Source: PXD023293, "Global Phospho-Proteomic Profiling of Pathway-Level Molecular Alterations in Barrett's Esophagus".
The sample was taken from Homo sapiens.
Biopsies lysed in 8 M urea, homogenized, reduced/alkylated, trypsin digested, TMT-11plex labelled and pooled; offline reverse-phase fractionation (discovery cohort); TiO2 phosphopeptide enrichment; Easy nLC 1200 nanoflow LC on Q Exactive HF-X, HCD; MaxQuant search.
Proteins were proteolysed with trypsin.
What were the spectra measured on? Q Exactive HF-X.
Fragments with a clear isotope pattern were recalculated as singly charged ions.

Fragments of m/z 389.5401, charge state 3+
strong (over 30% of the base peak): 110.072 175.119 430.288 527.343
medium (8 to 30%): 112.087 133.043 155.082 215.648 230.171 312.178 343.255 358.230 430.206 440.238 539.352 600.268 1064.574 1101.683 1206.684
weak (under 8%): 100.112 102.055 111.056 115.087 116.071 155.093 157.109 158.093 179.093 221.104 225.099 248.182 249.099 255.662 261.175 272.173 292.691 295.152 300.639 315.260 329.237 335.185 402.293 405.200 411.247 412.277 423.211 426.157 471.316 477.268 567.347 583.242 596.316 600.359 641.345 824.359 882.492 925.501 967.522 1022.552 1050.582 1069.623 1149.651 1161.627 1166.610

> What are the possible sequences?
[TMT6plex]-ISHC[Carbamidomethyl]QHR
Posterior probability: 0.99

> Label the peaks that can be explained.
175.119 is y1 | 312.178 is y2 | 440.238 is y3 | 600.268 is y4 | 300.639 is y4^2+ | 824.359 is y6 | 343.255 is b1 | 430.288 is b2 | 567.347 is b3 | 157.109 is y1-H2O | 158.093 is y1-NH3 | 295.152 is y2-NH3 | 423.211 is y3-NH3 | 583.242 is y4-NH3 | 412.277 is b2-H2O | 315.260 is a1 | 402.293 is a2 | 539.352 is a3 | 1166.610 is p | 225.099 is SH internal | 426.157 is HC[Carbamidomethyl]Q internal | 110.072 is imm H | 112.087 is imm R-NH3 | 133.043 is imm C(cam) | 230.171 is intact tag